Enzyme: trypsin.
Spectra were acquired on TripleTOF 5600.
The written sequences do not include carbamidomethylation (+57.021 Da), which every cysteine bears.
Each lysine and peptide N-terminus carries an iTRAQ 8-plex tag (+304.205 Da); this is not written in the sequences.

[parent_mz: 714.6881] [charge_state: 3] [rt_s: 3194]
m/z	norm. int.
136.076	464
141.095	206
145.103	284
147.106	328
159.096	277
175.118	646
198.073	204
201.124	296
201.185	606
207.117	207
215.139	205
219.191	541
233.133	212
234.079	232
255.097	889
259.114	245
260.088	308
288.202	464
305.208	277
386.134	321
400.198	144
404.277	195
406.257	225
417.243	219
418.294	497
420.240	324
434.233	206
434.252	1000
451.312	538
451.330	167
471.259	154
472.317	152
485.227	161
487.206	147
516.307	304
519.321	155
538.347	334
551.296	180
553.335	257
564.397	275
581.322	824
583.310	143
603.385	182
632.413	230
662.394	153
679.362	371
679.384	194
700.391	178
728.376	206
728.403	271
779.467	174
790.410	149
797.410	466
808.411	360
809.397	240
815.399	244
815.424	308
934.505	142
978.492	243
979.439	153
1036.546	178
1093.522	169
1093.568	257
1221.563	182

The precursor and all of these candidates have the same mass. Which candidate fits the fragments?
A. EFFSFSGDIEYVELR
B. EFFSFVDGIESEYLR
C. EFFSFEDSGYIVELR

(A)

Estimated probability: 99%
Peak annotations: imm. Y at 136.08, y1 at 175.12, int. SGD at 260.09, y2 at 288.20, a1 at 406.26, y3 at 417.24, b1 at 434.25, y4 at 516.31, a2 at 553.34, b2 at 581.32, y5 at 679.38, a3 at 700.39, b3 at 728.40, y6-H2O at 790.41, b4-H2O at 797.41, y6 at 808.41, b4 at 815.42, y8 at 1036.55, y9 at 1093.57, b8 at 1221.56